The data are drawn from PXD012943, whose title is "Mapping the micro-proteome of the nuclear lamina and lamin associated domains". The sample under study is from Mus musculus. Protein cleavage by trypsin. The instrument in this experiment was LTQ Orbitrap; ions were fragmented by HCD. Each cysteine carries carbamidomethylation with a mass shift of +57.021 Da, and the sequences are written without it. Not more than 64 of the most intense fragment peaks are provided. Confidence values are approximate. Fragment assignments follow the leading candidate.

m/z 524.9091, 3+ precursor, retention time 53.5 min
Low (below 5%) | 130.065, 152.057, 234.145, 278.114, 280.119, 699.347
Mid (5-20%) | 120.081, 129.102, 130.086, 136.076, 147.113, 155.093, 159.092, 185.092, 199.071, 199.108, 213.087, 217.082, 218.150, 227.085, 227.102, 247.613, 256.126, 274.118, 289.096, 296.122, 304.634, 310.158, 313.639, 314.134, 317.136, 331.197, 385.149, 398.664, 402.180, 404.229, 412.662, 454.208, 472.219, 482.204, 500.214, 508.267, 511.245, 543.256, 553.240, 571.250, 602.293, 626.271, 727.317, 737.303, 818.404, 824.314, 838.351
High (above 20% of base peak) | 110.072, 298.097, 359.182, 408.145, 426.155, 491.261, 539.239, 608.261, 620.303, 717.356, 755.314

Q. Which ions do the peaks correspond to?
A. y1 (147.113); y2 (218.150); y3 (404.229); y4 (491.261); y5 (620.303); y6 (717.356); y6²⁺ (359.182); y7 (818.404); b2 (298.097); b3 (426.155); b4 (539.239); b5 (626.271); b5²⁺ (313.639); b6 (755.314); y1-H2O (129.102); y1-NH3 (130.086); y5-H2O (602.293); y6-H2O (699.347); b3-H2O (408.145); b5-H2O (608.261); b5-H2O²⁺ (304.634); b6-H2O (737.303); b7-H2O (838.351); a4 (511.245); a6 (727.317); internal SE-H2O (199.071); internal TP (199.108); internal SE (217.082); internal PE (227.102); internal SW (274.118); internal CQ (289.096); internal PES-H2O (296.122); internal PES (314.134); internal CQL (402.180); internal PESW (500.214); internal PESWA (571.250); H immonium (110.072); W immonium (159.092)

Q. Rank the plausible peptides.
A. HCQLSETPESWAK 99%